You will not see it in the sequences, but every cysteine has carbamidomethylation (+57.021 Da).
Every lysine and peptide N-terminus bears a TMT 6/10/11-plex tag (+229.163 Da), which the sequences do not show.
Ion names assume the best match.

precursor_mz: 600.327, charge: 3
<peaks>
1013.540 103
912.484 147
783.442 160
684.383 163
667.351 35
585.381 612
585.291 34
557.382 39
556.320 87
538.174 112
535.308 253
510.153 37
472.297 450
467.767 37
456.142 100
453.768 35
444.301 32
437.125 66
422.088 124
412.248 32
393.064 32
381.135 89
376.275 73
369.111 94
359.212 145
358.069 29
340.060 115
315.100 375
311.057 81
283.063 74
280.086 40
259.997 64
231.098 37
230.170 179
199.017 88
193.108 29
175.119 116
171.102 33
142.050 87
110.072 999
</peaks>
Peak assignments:
110.072: Imm-H
585.381: b3
472.297: b2
230.170: tag ion
684.383: y6-CH4SO
783.442: y7-CH4SO
912.484: y8-CH4SO
359.212: b1
175.119: y1
1013.540: y9-CH4SO
556.320: y5-CH4SO
557.382: a3
231.098: TE internal
467.767: b6-H2O²⁺
412.248: b5²⁺
444.301: a2
Rank 1: ELLHTEVQNLM(+15.99)AR
Reliability: 0.90
Modified residues: oxidation on M11
Elemental formula: C74[13C]4H132N21[15N]O24S
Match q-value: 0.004
Source protein: Serine/threonine-protein kinase ULK3 (ULK3, Q6PHR2)
Protein's organism: Homo sapiens
Residues whose order the peaks leave open: H4-T5, E6-A12

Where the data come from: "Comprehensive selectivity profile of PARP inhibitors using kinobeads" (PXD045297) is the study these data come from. Species: Homo sapiens. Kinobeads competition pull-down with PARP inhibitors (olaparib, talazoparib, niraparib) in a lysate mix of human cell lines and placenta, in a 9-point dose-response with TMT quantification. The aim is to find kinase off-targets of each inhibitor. Experimental condition: material: lysate mix of HEK293, K-562, HepG2 cells and placenta; method: kinobeads pull-down, TMT labelled. The proteins had been digested by trypsin.